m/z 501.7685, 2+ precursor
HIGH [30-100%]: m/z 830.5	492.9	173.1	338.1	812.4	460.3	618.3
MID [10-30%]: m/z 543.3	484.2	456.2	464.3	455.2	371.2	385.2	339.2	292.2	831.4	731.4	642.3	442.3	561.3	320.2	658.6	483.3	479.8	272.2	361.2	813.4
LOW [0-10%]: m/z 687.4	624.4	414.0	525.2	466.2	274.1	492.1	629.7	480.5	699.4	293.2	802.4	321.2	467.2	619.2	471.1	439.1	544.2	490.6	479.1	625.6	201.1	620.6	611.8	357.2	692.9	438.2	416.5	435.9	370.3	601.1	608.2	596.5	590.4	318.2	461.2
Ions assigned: 173.1 [y2 +PG] | 361.2 [y4 +GM] | 460.3 [y5 +V] | 561.3 [y6 +T] | 618.3 [y7 +G] | 731.4 [y8 +L] | 201.1 [b2 +SL] | 272.2 [b3 +A] | 385.2 [b4 +L] | 442.3 [b5 +G] | 543.3 [b6 +T] | 642.3 [b7 +V] | 699.4 [b8 +G] | 830.5 [b9 +M] | 525.2 [b6-H2O] | 624.4 [b7-H2O] | 812.4 [b9-H2O] | 357.2 [a4] | 492.9 [prec-H2O^2] | 461.2 [y5 isotope] | 544.2 [b6 isotope] | 619.2 [y7 isotope] | 813.4 [b9-H2O isotope] | 831.4 [b9 isotope]
Sequence: SLALGTVGMPG (prob. 99%)
Molecular formula: C43H75N11O14S; Monoisotopic mass: 1001.5216 Da; Precursor error: +0.9 ppm; Intensity explained: 57%; Observed mass: 1001.522 Da; Termini: one end was not made by the enzyme; Order not shown by the fragments: S1-L2, P10-G11

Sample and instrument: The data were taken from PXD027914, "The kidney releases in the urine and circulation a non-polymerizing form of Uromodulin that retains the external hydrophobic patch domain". The sample is from Homo sapiens. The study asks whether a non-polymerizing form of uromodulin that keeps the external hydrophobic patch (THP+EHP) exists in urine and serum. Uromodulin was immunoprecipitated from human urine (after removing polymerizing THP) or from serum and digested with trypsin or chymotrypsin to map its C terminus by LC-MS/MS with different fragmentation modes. Sample details: method: Orbitrap Fusion Lumos, chymotrypsin digest, CID. Protease: chymotrypsin. Fragmentation | CID. Fragment tolerance: 0.5 m/z.